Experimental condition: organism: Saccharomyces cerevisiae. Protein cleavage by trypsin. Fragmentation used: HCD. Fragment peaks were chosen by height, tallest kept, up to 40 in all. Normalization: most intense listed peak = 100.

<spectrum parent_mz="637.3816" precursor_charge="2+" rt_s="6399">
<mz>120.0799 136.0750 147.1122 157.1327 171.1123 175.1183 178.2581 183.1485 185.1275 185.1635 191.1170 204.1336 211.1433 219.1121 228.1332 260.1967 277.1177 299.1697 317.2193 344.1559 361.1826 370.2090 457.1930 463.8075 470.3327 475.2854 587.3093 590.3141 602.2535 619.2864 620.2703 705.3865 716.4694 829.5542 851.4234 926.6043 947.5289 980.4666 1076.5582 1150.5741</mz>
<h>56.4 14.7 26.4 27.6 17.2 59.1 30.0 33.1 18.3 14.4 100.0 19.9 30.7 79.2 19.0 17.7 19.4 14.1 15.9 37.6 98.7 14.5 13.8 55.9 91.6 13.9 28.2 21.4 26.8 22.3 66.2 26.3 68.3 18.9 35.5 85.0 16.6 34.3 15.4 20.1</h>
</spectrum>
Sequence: AFEPIFVPLIK (0.99)
Formula: C65H100N12O14; Monoisotopic mass: 1272.7482 Da; Precursor mass error: +0.4 ppm; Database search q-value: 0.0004; Observed mass: 1272.749 Da
Peak assignments: {"120.08": "imm. F", "147.11": "y1", "183.15": "internal PI-CO", "191.12": "a2", "211.14": "internal PI", "219.11": "b2", "260.20": "y2", "277.12": "internal FE", "463.81": "y8 2+", "470.33": "y4", "716.47": "y6", "829.55": "y7", "926.60": "y8"}